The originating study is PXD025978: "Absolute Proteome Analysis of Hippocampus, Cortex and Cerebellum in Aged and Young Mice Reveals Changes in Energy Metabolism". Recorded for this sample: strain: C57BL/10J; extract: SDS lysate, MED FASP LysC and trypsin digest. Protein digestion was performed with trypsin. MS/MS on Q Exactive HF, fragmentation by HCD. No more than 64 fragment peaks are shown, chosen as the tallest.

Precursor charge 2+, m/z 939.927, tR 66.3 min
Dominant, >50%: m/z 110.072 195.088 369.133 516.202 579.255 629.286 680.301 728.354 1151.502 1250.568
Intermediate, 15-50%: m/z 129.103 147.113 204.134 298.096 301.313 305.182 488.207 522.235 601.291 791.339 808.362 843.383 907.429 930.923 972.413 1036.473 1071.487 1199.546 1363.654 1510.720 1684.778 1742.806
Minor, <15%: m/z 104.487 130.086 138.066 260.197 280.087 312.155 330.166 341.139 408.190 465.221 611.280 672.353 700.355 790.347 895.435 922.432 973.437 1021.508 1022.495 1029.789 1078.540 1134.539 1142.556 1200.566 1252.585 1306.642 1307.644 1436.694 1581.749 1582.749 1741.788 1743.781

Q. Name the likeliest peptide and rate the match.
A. HGCAFLVDEVQTGGGCTGK, probability 0.99

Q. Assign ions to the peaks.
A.
immonium H: 110.072
b2: 195.088
b6: 629.286
y12: 1151.502
y8: 680.301
b5: 516.202
y13: 1250.568
b7: 728.354
y7: 579.255
b4: 369.133
prec-H2O 2+: 930.923
b3: 298.096
y14: 1363.654
y9: 808.362
b8: 843.383
y3: 305.182
y9-NH3: 791.339
y11: 1036.473
y10: 907.429
b10: 1071.487
y2: 204.134
a6: 601.291
a5: 488.207
b11: 1199.546
y6: 522.235
y1-H2O: 129.103
y1: 147.113
y17: 1684.778
y15: 1510.720
y18 iso1: 1742.806
a7: 700.355
y18: 1741.788
y1-NH3: 130.086
y16 iso1: 1582.749
y4: 408.190
y16: 1581.749
b3-H2O: 280.087
y9-H2O: 790.347
a4: 341.139
b6-H2O: 611.280

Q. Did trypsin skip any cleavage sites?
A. No missed sites.

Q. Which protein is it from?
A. 4-aminobutyrate aminotransferase, mitochondrial (Abat, P61922), residues 319 to 337.

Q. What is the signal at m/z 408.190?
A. The signal at m/z 408.190 is annotated y4: the last 4 residues (CTGK), charge 1+.